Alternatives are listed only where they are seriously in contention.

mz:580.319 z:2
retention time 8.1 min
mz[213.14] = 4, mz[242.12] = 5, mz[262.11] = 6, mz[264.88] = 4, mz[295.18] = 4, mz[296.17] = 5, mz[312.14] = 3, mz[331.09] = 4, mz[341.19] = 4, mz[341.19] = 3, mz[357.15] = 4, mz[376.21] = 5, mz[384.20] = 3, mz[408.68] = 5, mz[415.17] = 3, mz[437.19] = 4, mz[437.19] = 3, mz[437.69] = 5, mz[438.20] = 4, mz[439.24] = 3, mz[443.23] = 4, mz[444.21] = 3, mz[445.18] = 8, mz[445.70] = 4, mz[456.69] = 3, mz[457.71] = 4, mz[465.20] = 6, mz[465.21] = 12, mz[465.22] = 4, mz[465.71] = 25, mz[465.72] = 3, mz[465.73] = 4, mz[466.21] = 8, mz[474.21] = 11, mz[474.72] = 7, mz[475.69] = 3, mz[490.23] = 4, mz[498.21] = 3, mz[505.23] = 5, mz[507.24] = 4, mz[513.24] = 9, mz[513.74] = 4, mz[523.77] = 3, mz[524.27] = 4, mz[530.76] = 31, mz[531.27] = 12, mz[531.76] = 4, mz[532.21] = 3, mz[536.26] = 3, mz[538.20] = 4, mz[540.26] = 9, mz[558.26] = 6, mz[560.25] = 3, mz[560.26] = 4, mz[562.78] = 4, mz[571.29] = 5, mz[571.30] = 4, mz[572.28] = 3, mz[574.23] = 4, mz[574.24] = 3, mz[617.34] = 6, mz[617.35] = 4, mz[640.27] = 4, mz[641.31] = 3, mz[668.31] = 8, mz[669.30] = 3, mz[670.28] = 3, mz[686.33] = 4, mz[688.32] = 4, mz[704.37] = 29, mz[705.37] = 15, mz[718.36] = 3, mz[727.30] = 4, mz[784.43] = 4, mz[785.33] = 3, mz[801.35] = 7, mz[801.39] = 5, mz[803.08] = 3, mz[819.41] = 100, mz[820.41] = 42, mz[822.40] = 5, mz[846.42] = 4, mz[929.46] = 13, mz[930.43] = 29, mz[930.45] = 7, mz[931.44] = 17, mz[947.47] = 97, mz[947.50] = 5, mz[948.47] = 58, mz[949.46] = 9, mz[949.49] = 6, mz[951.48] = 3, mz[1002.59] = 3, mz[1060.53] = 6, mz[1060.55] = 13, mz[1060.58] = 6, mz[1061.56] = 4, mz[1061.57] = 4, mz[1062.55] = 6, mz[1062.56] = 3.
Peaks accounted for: y(2) 262.11; y(4) 617.34; y(5) 704.37; y(6) 819.41; y(7) 947.47; y(7)^2 474.21; y(8) 1060.55; y(8)^2 530.76; b(2) 213.14; b(3) 341.19; y(5)-H2O 686.33; y(6)-H2O 801.35; y(7)-H2O 929.46; y(7)-NH3 930.43; y(7)-H2O^2 465.21; y(5) iso1 705.37; y(6) iso1 820.41
Possible peptides:
1. VLQDSK[GG]LDK (95%)
2. VLQDSKLDK[GG] (5%)
Mods: a diglycine remnant of ubiquitin on K6
Formula: C49H86N14O18
Monoisotopic mass: 1158.6245 Da
Bond coverage: 6 of 8
Source protein: Heat shock protein 70 (Q6WGI4)
Position in protein: 303-311
Observed mass: 1158.623 Da
Order not fixed by the main ion series: K6-L7, D8-K9

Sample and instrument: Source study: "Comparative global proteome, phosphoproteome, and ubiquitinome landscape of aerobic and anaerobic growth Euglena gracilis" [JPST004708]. The biological source of the sample is Euglena gracilis. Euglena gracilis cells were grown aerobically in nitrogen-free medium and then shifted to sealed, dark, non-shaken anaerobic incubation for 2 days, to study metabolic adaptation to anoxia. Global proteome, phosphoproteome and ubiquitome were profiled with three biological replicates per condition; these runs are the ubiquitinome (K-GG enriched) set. Conditions of this sample: strain: NIES-48; material: cells; treatment: aerobic; medium: nitrogen-free modified Cramer-Myers medium pH 3.5; extract: K-epsilon-GG ubiquitin remnant peptide enrichment; method: timsTOF HT, 60 min gradient, DDA. The proteins had been digested by trypsin. Fragment masses are of low resolution, good to about 0.5 m/z.